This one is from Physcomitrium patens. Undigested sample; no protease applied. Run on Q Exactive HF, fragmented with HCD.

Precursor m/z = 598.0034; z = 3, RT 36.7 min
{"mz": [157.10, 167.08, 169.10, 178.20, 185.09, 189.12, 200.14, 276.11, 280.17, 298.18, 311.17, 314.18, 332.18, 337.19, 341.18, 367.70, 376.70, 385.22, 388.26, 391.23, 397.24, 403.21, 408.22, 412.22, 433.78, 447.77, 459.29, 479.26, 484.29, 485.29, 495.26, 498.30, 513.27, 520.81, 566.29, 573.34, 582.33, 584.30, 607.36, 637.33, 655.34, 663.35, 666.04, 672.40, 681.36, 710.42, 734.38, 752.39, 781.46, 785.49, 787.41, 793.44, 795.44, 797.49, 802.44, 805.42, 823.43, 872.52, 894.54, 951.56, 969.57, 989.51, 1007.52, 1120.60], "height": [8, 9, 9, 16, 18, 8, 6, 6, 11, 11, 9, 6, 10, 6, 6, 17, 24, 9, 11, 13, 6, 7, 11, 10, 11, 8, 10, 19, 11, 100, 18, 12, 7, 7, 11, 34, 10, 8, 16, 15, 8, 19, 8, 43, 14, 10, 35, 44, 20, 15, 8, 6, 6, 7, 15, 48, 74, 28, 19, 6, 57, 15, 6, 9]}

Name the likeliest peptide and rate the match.
1. ESKPAPAAAPSIVNAKALG (99%)

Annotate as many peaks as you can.
PS-28 internal (157.10), PS-18 internal (167.08), PA internal (169.10), PS internal (185.09), y(2) (189.12), AK internal (200.14), PSI-18 internal (280.17), PSI internal (298.18), APAA internal (311.17), NAK internal (314.18), b(7)-18^2 (332.18), PAPA internal (337.19), b(7)^2 (341.18), b(8)-18^2 (367.70), b(8)^2 (376.70), NAKA internal (385.22), y(4) (388.26), PSIV internal (397.24), b(9)-18^2 (403.21), PAPAA internal (408.22), b(9)^2 (412.22), y(5) (459.29), PAPAAA internal (479.26), y(10)^2 (485.29), b(5)-18 (495.26), b(5) (513.27), y(11)^2 (520.81), y(6) (573.34), PSIVNA internal (582.33), b(7)-18 (663.35), y(7) (672.40), b(7) (681.36), b(8)-18 (734.38), b(8) (752.39), y(8) (785.49), b(17)-18^2 (793.44), a(9) (795.44), b(17)^2 (802.44), b(9)-18 (805.42), b(9) (823.43), y(9) (872.52), y(10)-18 (951.56), y(10) (969.57), b(11)-18 (989.51), b(11) (1007.52), b(12) (1120.60)

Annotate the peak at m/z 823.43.
The signal at m/z 823.43 corresponds to b(9), namely the first 9 residues (ESKPAPAAA), charge 1+.

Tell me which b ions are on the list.
b5, b7, b8, b9, b11, b12 and b17.